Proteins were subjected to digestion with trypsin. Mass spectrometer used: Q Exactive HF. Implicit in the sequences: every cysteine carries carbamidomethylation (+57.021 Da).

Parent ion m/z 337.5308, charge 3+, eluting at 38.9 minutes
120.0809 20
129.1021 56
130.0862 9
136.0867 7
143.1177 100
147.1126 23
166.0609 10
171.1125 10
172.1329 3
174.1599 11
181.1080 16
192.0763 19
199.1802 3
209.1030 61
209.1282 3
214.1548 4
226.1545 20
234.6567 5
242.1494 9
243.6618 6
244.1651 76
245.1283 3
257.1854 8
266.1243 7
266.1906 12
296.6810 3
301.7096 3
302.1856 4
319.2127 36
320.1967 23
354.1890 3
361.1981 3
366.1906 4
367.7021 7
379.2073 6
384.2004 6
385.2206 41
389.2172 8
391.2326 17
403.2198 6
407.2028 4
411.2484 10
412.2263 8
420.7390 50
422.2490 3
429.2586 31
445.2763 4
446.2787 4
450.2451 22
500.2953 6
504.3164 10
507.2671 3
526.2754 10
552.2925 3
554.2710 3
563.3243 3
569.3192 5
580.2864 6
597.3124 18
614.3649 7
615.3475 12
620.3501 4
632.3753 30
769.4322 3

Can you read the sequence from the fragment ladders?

For the precursor at m/z 337.5308 in charge state 3+, the neutral mass is 1009.571 Da.

We read the y series from the C-terminus, starting from water plus a proton (19.018):
y1 147.1126: +128.0948 = K
y2 244.1651: +97.0525 = P
y3 391.2326: +147.0675 = F
y4 504.3164: +113.0838 = L/I
y5 632.3753: +128.0589 = Q
y6 769.4322: +137.0569 = H
Between the last y ion and the whole peptide (MH+): 241.15 = a gap (could be L/I + Q, in either order)

From the N-terminus, the b series, with one proton (1.007) as its origin:
b2 171.1125: +170.1052 = a gap (could be A + V, or G + L/I, in either order)
b3 242.1494: +71.0369 = A
b4 379.2073: +137.0579 = H
b5 507.2671: +128.0598 = Q
b6 620.3501: +113.0830 = L/I
Mass difference, last b ion to MH+ minus H2O: 372.22 = residues not identified by this step

The steps fix (170.1052 Da)AHQLFPK, where a mass stands for residues that they leave open. Each L may be isoleucine.

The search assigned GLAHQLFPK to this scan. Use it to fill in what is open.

GL weighs 170.106, for the gap of 170.1052.
The peptide's calculated mass is 1009.571 Da.

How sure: 99%
Peaks accounted for: 120.0809 is imm(F), 129.1021 is y1-H2O+, 130.0862 is y1-NH3+, 143.1177 is a2+, 147.1126 is y1+, 171.1125 is b2+, 181.1080 is internal AH-CO, 209.1030 is internal AH, 214.1548 is a3+, 226.1545 is y2-H2O+, 242.1494 is b3+, 244.1651 is y2+, 245.1283 is b5-H2O++, 266.1243 is internal HQ, 361.1981 is b4-H2O+, 379.2073 is b4+, 385.2206 is y6++, 389.2172 is internal QLF, 391.2326 is y3+, 412.2263 is y7-NH3++, 420.7390 is y7++, 450.2451 is internal LAHQ, 504.3164 is y4+, 507.2671 is b5+, 526.2754 is internal HQLF, 615.3475 is y5-NH3+, 620.3501 is b6+, 632.3753 is y5+, 769.4322 is y6+